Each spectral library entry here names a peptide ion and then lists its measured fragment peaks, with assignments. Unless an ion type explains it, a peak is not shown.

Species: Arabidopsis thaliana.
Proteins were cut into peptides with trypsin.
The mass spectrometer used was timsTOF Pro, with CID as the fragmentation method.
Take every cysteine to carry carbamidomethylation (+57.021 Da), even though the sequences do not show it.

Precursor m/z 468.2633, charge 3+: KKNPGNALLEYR
-----
311.671|4.0 "b6-NH3++"
321.162|7.4 "y2-NH3"
338.188|23.6 "y2"
338.199|12.2 "y5-H2O++"
347.194|5.5 "y5++"
371.251|4.0 "b3"
403.239|3.7 "b8-H2O++"
449.216|5.3 "y3-H2O"
450.202|4.8 "y3-NH3"
516.787|5.4 "y9++"
580.321|100.0 "y4"
622.346|4.1 "b6-NH3"
639.369|7.1 "b6"
693.395|24.6 "y5"
710.412|19.6 "b7"
764.445|11.7 "y6"
823.483|4.2 "b8"
878.471|5.5 "y7"
935.517|4.6 "y8"
-----
Match confidence: 99%

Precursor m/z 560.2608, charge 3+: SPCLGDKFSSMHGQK
-----
332.197|22.6 "y3"
453.216|17.9 "b8++"
461.213|29.2 "y8++"
525.256|22.8 "y9++"
531.258|81.6 "y14+++"
611.294|52.7 "y11++"
740.339|20.3 "b7-H2O"
747.855|43.9 "y13++"
774.365|78.9 "y7"
921.430|87.7 "y8"
1334.662|100.0 "y12"
-----
Match confidence: 99%

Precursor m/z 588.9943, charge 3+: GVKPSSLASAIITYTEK
-----
285.198|6.9 "b3"
377.210|32.8 "y3"
405.232|6.5 "b9-H2O++"
425.247|13.1 "y7-H2O++"
461.254|7.7 "y8-NH3++"
538.303|22.1 "b6-H2O"
540.277|43.4 "y4"
556.315|29.8 "b6"
623.307|7.1 "y5-H2O"
641.323|75.5 "y5"
669.397|32.2 "b7"
736.407|17.4 "b15-H2O++"
740.425|11.1 "b8"
754.407|100.0 "y6"
809.474|41.7 "b9-H2O"
827.480|10.9 "b9"
867.498|45.8 "y7"
881.492|7.2 "b10-NH3"
898.505|11.0 "b10"
938.521|12.2 "y8"
1025.575|9.9 "y9"
-----
Match confidence: 99%

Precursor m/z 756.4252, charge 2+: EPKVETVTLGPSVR
-----
436.262|4.2 "b4-H2O"
454.271|3.2 "b4"
458.270|4.0 "y4"
515.303|14.0 "y5"
583.320|1.9 "b5"
628.387|4.1 "y6"
684.355|1.8 "b6"
729.439|22.6 "y7"
828.483|1.7 "y8"
866.487|1.4 "b8-H2O"
929.557|16.5 "y9"
1058.583|1.9 "y10"
1157.658|1.3 "y11"
1285.759|22.0 "y12"
1382.822|18.2 "y13"
1511.860|100.0 "parent"
-----
Match confidence: 99%